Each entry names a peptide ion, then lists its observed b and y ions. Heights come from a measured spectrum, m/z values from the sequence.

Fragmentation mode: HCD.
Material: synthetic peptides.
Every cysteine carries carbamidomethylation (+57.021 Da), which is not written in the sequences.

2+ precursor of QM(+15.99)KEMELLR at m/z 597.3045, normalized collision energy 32
- 1065.543   30 [y8]
- 918.508   929 [y7]
- 790.413   999 [y6]
- 661.370   909 [y5]
- 533.275   150 [y8^2+]
- 530.330   370 [y4]
- 459.758   280 [y7^2+]
- 401.287   310 [y3]
- 288.203   160 [y2]
- 276.101   90 [b2]
- 175.119   440 [y1]

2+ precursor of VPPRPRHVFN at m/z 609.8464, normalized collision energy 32
- 1022.564   302 [y8]
- 769.410   488 [y6]
- 703.436   232 [b6]
- 560.312   999 [y9^2+]
- 543.820   743 [b9^2+]
- 511.786   395 [y8^2+]
- 420.751   256 [b7^2+]
- 197.128   488 [b2]
- 133.061   859 [y1]

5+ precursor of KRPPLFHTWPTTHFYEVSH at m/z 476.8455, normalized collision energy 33
- 1120.506   20 [y9]
- 1019.458   30 [y8]
- 918.410   40 [y7]
- 781.352   140 [y6]
- 739.461   50 [b6]
- 731.901   30 [b12^2+]
- 702.323   20 [y11^2+]
- 681.378   10 [b11^2+]
- 680.348   20 [b16^3+]
- 634.283   220 [y5]
- 609.283   500 [y10^2+]
- 582.979   10 [b14^3+]
- 582.327   50 [b9^2+]
- 560.757   110 [y9^2+]
- 547.920   10 [y13^3+]
- 533.956   20 [b13^3+]
- 510.233   110 [y8^2+]
- 489.288   220 [b8^2+]
- 471.220   170 [y4]
- 459.709   170 [y7^2+]
- 438.764   290 [b7^2+]
- 406.524   120 [y10^3+]
- 388.554   20 [b9^3+]
- 370.234   20 [b6^2+]
- 342.177   160 [y3]
- 326.527   10 [b8^3+]
- 296.700   10 [b5^2+]
- 292.845   20 [b7^3+]
- 285.203   40 [b2]
- 243.109   539 [y2]
- 156.077   999 [y1]

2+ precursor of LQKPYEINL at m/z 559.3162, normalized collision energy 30
- 1004.541   150 [y8]
- 986.531   280 [b8]
- 876.483   639 [y7]
- 872.488   819 [b7]
- 759.404   589 [b6]
- 748.388   180 [y6]
- 630.361   50 [b5]
- 493.769   170 [b8^2+]
- 436.747   130 [b7^2+]
- 380.205   120 [b6^2+]
- 370.245   90 [b3]
- 359.229   130 [y3]
- 246.145   859 [y2]
- 242.150   999 [b2]
- 132.102   759 [y1]

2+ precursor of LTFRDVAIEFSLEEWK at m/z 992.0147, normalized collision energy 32
- 1836.917   100 [b15]
- 1650.837   739 [b14]
- 1521.795   380 [b13]
- 1392.752   150 [b12]
- 1350.694   40 [y11]
- 1279.668   300 [b11]
- 1192.636   220 [b10]
- 1180.589   60 [y9]
- 1067.504   180 [y8]
- 1045.568   529 [b9]
- 938.462   160 [y7]
- 935.473   30 [y15^2+]
- 918.962   90 [b15^2+]
- 916.525   450 [b8]
- 803.441   260 [b7]
- 791.393   170 [y6]
- 761.401   70 [b13^2+]
- 732.404   70 [b6]
- 704.361   100 [y5]
- 640.338   170 [b11^2+]
- 633.336   120 [b5]
- 596.822   50 [b10^2+]
- 591.277   220 [y4]
- 523.287   110 [b9^2+]
- 518.309   60 [b4]
- 462.235   290 [y3]
- 458.766   50 [b8^2+]
- 333.192   999 [y2]
- 215.139   40 [b2]
- 147.113   420 [y1]

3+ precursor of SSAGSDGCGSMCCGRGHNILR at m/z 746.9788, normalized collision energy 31
- 1076.449   30 [y20^2+]
- 1032.933   320 [y19^2+]
- 997.414   659 [y18^2+]
- 968.903   340 [y17^2+]
- 925.387   529 [y16^2+]
- 867.874   999 [y15^2+]
- 839.363   290 [y14^2+]
- 759.348   699 [y13^2+]
- 730.837   150 [y12^2+]
- 709.410   70 [y6]
- 687.321   200 [y11^2+]
- 652.389   40 [y5]
- 621.801   80 [y10^2+]
- 541.785   80 [y9^2+]
- 515.330   30 [y4]
- 461.770   40 [y8^2+]
- 401.287   30 [y3]
- 303.130   70 [b4]
- 246.108   30 [b3]
- 175.119   180 [y1]
- 175.071   210 [b2]

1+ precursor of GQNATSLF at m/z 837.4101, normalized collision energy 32
- 672.331   120 [b7]
- 559.247   120 [b6]
- 472.215   210 [b5]
- 467.250   50 [y4]
- 371.167   480 [b4]
- 366.202   20 [y3]
- 300.130   709 [b3]
- 279.170   210 [y2]
- 186.087   999 [b2]
- 166.086   40 [y1]

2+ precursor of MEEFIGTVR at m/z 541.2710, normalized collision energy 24
- 950.494   300 [y8]
- 821.452   999 [y7]
- 692.409   470 [y6]
- 650.285   90 [b5]
- 545.341   430 [y5]
- 537.201   200 [b4]
- 475.751   30 [y8^2+]
- 432.257   699 [y4]
- 411.229   10 [y7^2+]
- 390.133   340 [b3]
- 375.235   50 [y3]
- 274.187   30 [y2]
- 273.174   10 [y5^2+]
- 261.090   699 [b2]
- 175.119   30 [y1]

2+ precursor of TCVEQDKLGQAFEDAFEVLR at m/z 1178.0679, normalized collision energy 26
- 1494.759   333 [y13]
- 1381.675   999 [y12]
- 974.461   666 [b8]
- 734.420   666 [y6]